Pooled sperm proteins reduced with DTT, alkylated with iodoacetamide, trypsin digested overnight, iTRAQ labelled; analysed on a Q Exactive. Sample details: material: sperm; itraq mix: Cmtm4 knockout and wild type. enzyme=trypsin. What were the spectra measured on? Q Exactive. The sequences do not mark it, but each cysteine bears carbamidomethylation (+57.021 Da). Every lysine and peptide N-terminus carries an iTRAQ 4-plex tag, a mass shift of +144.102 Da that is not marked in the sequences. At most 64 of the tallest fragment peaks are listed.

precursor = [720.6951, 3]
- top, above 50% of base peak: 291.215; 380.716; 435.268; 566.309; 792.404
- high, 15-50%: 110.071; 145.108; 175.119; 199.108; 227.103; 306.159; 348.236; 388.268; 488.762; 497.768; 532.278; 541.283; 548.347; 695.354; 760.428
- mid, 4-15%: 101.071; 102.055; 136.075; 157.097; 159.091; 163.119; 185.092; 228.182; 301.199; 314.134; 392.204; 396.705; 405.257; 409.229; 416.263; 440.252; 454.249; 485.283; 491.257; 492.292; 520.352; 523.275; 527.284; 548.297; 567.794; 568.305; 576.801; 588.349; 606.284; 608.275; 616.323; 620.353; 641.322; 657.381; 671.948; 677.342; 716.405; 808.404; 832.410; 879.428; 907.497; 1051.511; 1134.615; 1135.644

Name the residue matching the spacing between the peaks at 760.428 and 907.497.
Gap 147.069: phenylalanine (F), residue mass 147.068.

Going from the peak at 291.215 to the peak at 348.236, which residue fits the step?
Difference 57.021, in line with glycine (G) (residue mass 57.021).

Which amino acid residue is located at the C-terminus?
Lysine (K)

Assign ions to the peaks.
291.215 = y1 +K, 348.236 = y2 +G, 435.268 = y3 +S, 566.309 = y4 +M, 695.354 = y5 +E, 792.404 = y6 +P, 396.705 = y6++, 879.428 = y7 +S, 548.347 = b2 +MK, 760.428 = b4 +PD, 380.716 = b4++, 907.497 = b5 +F, 454.249 = b5++, 497.768 = b6++ +S, 541.283 = b7++ +S, 576.801 = b8++ +A, 641.322 = b9++ +E, 548.297 = y4-H2O, 677.342 = y5-H2O, 488.762 = b6-H2O++, 532.278 = b7-H2O++, 567.794 = b8-H2O++, 520.352 = a2, 157.097 = internal-SP-CO, 185.092 = internal-SP, 199.108 = internal-PE-CO, 227.103 = internal-PE, 314.134 = internal-ESP, 485.283 = internal-KPD, 102.055 = immonium E, 145.108 = whole tag

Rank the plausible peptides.
MKPDFSSAESPEMSGK
Certainty: 99%

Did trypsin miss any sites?
None present.